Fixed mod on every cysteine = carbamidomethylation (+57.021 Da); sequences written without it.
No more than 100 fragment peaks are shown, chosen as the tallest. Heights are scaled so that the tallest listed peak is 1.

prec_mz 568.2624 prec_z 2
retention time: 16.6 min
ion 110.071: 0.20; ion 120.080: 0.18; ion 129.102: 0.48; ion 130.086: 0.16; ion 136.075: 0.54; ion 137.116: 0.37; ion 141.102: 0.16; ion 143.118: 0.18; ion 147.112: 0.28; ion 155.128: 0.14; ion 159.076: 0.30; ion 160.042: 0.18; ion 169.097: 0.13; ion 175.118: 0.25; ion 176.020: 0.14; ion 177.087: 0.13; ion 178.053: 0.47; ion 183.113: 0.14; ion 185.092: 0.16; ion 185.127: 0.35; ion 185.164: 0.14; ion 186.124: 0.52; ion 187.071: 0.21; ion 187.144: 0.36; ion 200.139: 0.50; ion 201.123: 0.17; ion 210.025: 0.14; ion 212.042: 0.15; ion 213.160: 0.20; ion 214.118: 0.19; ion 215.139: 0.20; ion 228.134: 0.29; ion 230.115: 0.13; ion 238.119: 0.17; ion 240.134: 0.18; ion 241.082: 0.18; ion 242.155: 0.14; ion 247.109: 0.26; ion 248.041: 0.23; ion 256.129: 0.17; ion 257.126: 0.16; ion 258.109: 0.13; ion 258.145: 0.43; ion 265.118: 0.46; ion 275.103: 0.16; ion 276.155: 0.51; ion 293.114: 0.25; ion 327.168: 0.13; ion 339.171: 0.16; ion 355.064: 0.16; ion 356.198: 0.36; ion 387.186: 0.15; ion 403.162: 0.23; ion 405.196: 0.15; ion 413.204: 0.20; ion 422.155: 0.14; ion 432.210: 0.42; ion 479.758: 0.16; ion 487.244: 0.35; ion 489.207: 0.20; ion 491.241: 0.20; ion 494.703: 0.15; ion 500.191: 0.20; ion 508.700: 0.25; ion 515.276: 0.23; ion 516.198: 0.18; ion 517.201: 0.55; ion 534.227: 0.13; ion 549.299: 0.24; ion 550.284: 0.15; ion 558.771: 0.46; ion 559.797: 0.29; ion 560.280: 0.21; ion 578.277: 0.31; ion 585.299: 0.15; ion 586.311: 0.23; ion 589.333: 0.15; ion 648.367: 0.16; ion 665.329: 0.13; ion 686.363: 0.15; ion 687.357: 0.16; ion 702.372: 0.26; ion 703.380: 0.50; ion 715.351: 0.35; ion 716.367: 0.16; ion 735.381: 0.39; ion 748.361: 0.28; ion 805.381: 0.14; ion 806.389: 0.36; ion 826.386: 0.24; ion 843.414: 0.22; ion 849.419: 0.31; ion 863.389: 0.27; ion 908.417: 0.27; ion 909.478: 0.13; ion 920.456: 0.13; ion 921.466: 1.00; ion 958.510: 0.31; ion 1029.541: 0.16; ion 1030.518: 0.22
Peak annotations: 136.075 (imm(Y)), 265.118 (a2), 137.116 (y1-H2O), 356.198 (y3), 715.351 (y6), 487.244 (y4), 293.114 (b2), 826.386 (y7-NH3), 403.162 (b3-H2O), 586.311 (y5), 843.414 (y7), 413.204 (y7-H2O²⁺), 275.103 (b2-H2O), 339.171 (y3-NH3), 155.128 (y1), 242.155 (y2)
Suggested sequence: EYQEVMNSK(+8.01) (prob. 0.99)
Modified residues: a heavy SILAC label on K9 | Formula: C41[13C]6H74N10[15N]2O18S | Precursor error: -0.4 ppm | Matched intensity: 18% | Bonds covered: 7 of 8 | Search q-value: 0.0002 | Observed mass: 1134.510 Da | Order taken from the database: E1-Y2

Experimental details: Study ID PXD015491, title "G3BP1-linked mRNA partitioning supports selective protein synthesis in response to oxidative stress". This sample is of Homo sapiens origin. Sample conditions: strain: PC-3; material: cells; extract: streptavidin pull-down of APEX-biotinylated proteins; silac mix: light empty-vector APEX control and heavy APEX-G3BP1. Protease for the digest: trypsin. Mass spectrometer: Orbitrap Fusion Lumos. Fragmentation method: HCD.